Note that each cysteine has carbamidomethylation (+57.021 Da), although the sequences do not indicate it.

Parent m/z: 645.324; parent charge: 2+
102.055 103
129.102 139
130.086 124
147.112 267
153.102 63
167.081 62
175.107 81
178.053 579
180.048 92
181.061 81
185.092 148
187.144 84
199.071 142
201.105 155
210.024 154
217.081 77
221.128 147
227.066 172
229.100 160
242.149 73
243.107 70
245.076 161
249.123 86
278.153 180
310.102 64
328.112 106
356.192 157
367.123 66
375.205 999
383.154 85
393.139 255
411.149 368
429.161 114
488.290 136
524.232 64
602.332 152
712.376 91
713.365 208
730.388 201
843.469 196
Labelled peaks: 147.112 y1 +K, 278.153 y2 +M, 375.205 y3 +P, 488.290 y4 +L, 602.332 y5 +N, 730.388 y6 +Q, 843.469 y7 +L, 245.076 b2 +ED, 129.102 y1-H2O, 130.086 y1-NH3, 713.365 y6-NH3, 227.066 b2-H2O, 328.112 b3-H2O, 429.161 b4-H2O, 102.055 a1, 217.081 a2, 201.105 PM-CO internal, 229.100 PM internal, 242.149 LQ internal, 243.107 QN internal, 356.192 LQN internal
Shortlist:
1. EDTTLQNLPMK [99%]
Formula: C54H92N14O20S
Share of listed intensity explained: 59%
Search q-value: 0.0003
Source protein: Acrosomal protein KIAA1210 (Kiaa1210, E9Q0C6)
Residues: 1293-1303
Protein's organism: Mus musculus
Order taken from the database: E1-D2

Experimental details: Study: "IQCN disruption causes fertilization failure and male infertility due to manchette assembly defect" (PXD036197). This one is from Mus musculus. The study examines how loss of the IQ-motif protein IQCN causes sperm head defects and fertilization failure. Calmodulin was immunoprecipitated from testes of wild-type and Iqcn knockout mice (two per group) and co-precipitated proteins were quantified label-free by LC-MS to find calmodulin-binding proteins altered by IQCN loss. The digest was prepared with trypsin. Source instrument: Q Exactive HF. The software merged each recognised isotope cluster into one peak at charge 1.